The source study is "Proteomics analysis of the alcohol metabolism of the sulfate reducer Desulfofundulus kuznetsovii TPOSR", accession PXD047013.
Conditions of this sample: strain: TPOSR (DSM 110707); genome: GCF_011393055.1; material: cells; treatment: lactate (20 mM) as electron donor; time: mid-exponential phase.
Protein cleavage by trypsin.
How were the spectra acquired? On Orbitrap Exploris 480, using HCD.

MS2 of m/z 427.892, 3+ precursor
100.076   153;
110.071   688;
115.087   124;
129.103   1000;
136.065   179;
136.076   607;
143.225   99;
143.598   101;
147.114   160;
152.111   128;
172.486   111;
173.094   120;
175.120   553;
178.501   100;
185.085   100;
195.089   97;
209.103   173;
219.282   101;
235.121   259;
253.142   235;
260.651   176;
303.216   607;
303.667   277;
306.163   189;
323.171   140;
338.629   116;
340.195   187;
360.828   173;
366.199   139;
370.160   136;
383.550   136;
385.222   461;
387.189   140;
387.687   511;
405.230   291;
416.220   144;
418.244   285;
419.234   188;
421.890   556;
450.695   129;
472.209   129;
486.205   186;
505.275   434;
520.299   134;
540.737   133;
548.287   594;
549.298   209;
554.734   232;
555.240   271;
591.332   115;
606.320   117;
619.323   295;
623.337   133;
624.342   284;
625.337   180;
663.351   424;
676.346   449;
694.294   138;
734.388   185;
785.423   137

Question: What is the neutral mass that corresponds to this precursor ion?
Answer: A neutral mass of 1280.654 Da follows from (m/z − 1.00728) × 3.

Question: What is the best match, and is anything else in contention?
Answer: N(deam)RIYAGTSDKR (confidence 0.98)

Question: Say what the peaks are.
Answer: 136.076 is imm Y, 143.598 is y2-NH3^2, 152.111 is y2^2, 175.120 is y1, 253.142 is y4^2, 303.216 is y2, 303.667 is y5^2, 323.171 is y6-H2O^2, 385.222 is b3, 418.244 is y3, 421.890 is precursor-H2O^3, 505.275 is y4, 548.287 is b4, 591.332 is a5, 606.320 is y5, 619.323 is b5, 663.351 is y6, 676.346 is b6, 734.388 is y7

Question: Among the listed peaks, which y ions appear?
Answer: y1, y2, y3, y4, y5, y6 and y7.

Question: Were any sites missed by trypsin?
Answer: Cleavage was missed after R2 and K10, for a total of 2.

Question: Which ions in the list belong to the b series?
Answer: b3, b4, b5 and b6.

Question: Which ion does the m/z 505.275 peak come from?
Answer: m/z 505.275 = y4; the last 4 residues (SDKR), charge 1+.